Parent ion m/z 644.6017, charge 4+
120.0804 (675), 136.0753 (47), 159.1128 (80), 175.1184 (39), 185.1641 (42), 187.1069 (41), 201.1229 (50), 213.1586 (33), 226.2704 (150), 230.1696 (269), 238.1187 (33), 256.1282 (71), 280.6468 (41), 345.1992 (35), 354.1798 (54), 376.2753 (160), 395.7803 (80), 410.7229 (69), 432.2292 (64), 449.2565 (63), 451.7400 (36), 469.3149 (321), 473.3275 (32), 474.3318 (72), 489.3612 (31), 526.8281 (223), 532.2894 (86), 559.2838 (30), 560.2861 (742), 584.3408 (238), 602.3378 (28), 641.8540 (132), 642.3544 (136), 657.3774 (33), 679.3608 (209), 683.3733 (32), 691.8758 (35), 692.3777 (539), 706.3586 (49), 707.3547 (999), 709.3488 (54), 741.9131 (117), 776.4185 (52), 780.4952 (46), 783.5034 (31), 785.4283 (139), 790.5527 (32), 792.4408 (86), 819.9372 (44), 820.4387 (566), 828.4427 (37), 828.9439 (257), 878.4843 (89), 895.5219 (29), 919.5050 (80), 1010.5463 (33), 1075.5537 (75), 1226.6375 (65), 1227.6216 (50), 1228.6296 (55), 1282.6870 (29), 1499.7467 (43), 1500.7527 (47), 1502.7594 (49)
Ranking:
1. (tmt)-DSQFLVSSVTDDDFGK(tmt)K(tmt) (prob. 0.99)
Chemical formula: C106[13C]12H186N23[15N]3O37 | Monoisotopic mass: 2574.3786 Da | Precursor error: -0.3 ppm | Share of listed intensity explained: 82%
What each peak is: y1 376.2753; y3 790.5527; y3++ 395.7803; y4++ 469.3149; y5++ 526.8281; y6++ 584.3408; y7++ 641.8540; y8++ 692.3777; y9++ 741.9131; y10++ 785.4283; y11++ 828.9439; y12++ 878.4843; b1 345.1992; b2 432.2292; b3 560.2861; b4 707.3547; b5 820.4387; b6 919.5050; y8-H2O++ 683.3733; y10-H2O++ 776.4185; y11-H2O++ 819.9372; b8-H2O 1075.5537; a3 532.2894; a4 679.3608; a5 792.4408; VS-CO internal 159.1128; LV-CO internal 185.1641; VS internal 187.1069; VT internal 201.1229; LV internal 213.1586; imm F 120.0804; intact tag 230.1696; y7++ iso1 642.3544

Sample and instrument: Sample: Homo sapiens. The sample: strain: SaOS-2; material: osteosarcoma cells; tmt mix: MST4 overexpression and empty vector control, three replicates each. Proteins were proteolysed with trypsin. How were the spectra acquired? On Orbitrap Fusion, using HCD.